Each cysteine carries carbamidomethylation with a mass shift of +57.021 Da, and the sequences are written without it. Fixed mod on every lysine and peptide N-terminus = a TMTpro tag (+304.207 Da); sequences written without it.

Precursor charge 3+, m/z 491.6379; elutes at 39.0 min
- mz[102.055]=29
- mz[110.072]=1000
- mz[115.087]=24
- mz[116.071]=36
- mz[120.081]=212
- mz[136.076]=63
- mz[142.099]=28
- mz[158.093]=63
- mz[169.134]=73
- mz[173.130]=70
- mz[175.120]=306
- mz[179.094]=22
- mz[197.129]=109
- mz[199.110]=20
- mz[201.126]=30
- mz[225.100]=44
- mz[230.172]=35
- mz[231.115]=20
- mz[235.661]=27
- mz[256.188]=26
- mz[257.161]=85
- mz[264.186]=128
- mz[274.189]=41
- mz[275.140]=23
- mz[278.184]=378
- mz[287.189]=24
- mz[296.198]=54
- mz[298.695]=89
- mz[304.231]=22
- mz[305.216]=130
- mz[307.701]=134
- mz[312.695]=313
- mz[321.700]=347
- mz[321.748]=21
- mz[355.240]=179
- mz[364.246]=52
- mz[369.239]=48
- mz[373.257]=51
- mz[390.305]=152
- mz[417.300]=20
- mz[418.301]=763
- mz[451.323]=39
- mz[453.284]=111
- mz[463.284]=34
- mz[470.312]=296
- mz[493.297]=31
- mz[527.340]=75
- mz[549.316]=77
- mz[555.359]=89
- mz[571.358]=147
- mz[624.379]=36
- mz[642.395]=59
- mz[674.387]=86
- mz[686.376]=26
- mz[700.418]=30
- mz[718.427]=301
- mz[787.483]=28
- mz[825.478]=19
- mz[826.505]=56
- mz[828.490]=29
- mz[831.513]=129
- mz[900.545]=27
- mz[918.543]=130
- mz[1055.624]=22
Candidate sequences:
- LHSLFTPVVR, 0.99
Formula: C63[13C]7H114N16[15N]2O16
Monoisotopic mass: 1471.8836 Da
Error: +5.6 ppm
Explained intensity: 79%
Bond coverage: 9 of 9
Neutral mass: 1471.892 Da
Residues the ladder does not order: none
Peak assignments: 110.072: imm. H | 418.301: b1+ | 278.184: b2++ | 321.700: b3++ | 312.695: b3-H2O++ | 175.120: y1+ | 718.427: y6+ | 470.312: y4+ | 120.081: imm. F | 390.305: a1+ | 571.358: y5+ | 305.216: whole tag | 918.543: y8+ | 831.513: y7+ | 453.284: y4-NH3+ | 197.129: internal PV | 555.359: b2+ | 257.161: y2-NH3+ | 169.134: internal PV-CO | 173.130: internal SL-CO | 158.093: y1-NH3+ | 642.395: b3+ | 296.198: internal PVV | 373.257: y3+ | 369.239: b4-H2O++ | 225.100: internal HS | 274.189: y2+ | 624.379: b3-H2O+ | 493.297: b6-H2O++ | 700.418: y6-H2O+ | 201.126: internal SL | 235.661: y4++ | 199.110: internal TP

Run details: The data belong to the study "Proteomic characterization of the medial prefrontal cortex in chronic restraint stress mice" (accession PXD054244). The sample comes from Mus musculus. Recorded for this sample: material: medial prefrontal cortex. Peptides were generated by digestion with trypsin. The mass spectrometer used for acquisition was Orbitrap Fusion Lumos.